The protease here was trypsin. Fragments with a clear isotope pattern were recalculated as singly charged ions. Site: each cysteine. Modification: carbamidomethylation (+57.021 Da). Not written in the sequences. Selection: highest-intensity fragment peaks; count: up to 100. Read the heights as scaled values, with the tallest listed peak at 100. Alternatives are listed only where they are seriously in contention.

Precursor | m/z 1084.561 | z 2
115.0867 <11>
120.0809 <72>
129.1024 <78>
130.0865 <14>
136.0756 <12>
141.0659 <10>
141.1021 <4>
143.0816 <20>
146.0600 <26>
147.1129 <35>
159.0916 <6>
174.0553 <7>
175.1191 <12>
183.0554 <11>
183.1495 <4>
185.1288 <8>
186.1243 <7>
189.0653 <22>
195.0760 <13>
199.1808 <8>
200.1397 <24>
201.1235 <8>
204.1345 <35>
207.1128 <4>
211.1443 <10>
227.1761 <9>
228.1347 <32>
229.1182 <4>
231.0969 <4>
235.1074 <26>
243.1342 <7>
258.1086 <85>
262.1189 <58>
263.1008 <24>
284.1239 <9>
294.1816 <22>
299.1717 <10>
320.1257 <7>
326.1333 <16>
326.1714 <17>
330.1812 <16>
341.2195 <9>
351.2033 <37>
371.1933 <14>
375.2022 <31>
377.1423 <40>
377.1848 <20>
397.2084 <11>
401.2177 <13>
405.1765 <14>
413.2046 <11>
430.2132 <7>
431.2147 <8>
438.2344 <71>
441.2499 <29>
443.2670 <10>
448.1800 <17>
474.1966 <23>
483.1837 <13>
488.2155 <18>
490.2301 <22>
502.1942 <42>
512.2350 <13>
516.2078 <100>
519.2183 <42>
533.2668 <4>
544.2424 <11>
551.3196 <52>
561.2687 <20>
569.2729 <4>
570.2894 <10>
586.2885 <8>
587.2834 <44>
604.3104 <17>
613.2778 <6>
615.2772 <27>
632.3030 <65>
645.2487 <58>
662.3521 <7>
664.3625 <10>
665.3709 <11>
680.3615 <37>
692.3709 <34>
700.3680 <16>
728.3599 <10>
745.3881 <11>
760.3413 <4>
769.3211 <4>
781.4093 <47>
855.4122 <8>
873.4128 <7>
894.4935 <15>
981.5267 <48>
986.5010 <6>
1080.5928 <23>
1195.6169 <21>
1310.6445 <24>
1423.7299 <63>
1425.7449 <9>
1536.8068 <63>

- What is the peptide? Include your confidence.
  1. AADFNIILDDVSLTELSFGK (near certain, 99%)

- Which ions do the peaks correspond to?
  [(258.1086, "b3"), (129.1024, "y1-H2O"), (120.0809, "imm. F"), (438.2344, "y4"), (632.3030, "b6"), (1423.7299, "y13"), (1536.8068, "y14"), (262.1189, "int. FN"), (551.3196, "y5"), (981.5267, "y9"), (781.4093, "y7"), (502.1942, "b5-NH3"), (519.2183, "b5"), (680.3615, "y6"), (351.2033, "y3"), (147.1129, "y1"), (204.1345, "y2"), (228.1347, "int. NI"), (375.2022, "int. FNI"), (615.2772, "b6-NH3"), (235.1074, "int. SF"), (263.1008, "int. DF"), (1310.6445, "y12"), (200.1397, "int. NI-CO"), (1080.5928, "y10"), (490.2301, "int. DFNI"), (1195.6169, "y11"), (143.0816, "b2"), (377.1848, "a4"), (604.3104, "a6"), (448.1800, "int. ADFN"), (894.4935, "y8"), (130.0865, "y1-NH3"), (405.1765, "b4"), (115.0867, "a2"), (745.3881, "b7"), (728.3599, "b7-NH3"), (341.2195, "int. NII"), (227.1761, "int. II"), (431.2147, "int. SLTE"), (201.1235, "int. SL"), (199.1808, "int. II-CO"), (186.1243, "y2-H2O"), (243.1342, "int. EL"), (662.3521, "y6-H2O"), (231.0969, "int. TE"), (207.1128, "int. SF-CO"), (229.1182, "int. LD")]

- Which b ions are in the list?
  b2, b3, b4, b5, b6 and b7.

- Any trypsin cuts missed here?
  Zero.

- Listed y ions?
  y1, y2, y3, y4, y5, y6, y7, y8, y9, y10, y11, y12, y13 and y14.